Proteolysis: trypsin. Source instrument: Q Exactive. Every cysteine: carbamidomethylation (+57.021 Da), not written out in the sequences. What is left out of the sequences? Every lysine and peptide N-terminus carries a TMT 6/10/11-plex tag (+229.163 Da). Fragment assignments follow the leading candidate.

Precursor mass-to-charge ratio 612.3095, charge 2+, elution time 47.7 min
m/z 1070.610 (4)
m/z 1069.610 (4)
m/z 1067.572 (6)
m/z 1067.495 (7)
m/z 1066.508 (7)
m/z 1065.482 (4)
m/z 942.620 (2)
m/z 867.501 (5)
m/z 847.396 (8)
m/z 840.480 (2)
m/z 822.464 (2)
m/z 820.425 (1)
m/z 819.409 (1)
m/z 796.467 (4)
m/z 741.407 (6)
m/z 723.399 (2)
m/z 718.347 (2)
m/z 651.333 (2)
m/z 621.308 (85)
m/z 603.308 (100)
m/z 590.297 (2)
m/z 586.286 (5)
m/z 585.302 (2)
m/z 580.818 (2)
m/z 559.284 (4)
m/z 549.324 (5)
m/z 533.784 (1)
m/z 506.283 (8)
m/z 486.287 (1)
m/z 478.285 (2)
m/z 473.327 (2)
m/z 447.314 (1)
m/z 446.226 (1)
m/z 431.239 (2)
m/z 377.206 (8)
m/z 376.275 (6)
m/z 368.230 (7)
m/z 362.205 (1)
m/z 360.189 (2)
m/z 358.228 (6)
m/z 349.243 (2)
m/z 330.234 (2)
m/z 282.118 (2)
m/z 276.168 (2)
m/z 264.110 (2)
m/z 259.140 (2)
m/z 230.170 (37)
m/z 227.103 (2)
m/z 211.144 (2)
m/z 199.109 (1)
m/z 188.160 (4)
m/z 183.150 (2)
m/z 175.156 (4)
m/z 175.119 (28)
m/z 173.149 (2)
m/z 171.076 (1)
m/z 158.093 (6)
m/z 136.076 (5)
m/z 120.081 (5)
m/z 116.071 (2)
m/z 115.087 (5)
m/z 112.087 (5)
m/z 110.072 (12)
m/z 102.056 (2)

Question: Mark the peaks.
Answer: 102.056 is imm E, 112.087 is imm R-NH3, 120.081 is imm F, 158.093 is y1-NH3, 175.119 is y1, 199.109 is PE-CO internal, 227.103 is PE internal, 230.170 is intact tag, 259.140 is y2-NH3, 276.168 is y2, 349.243 is a1, 360.189 is y3-NH3, 478.285 is a2, 506.283 is b2, 585.302 is y5-H2O, 586.286 is y5-NH3, 603.308 is y5, 621.308 is b3, 819.409 is a5, 847.396 is b5

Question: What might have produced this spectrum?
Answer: FEDPETTR
Confidence: very strong, 99%
Alternatives: none found

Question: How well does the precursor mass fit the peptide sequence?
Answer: Theoretical m/z = 612.3089, thus error = +1.0 ppm.

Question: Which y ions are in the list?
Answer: y1, y2 and y5.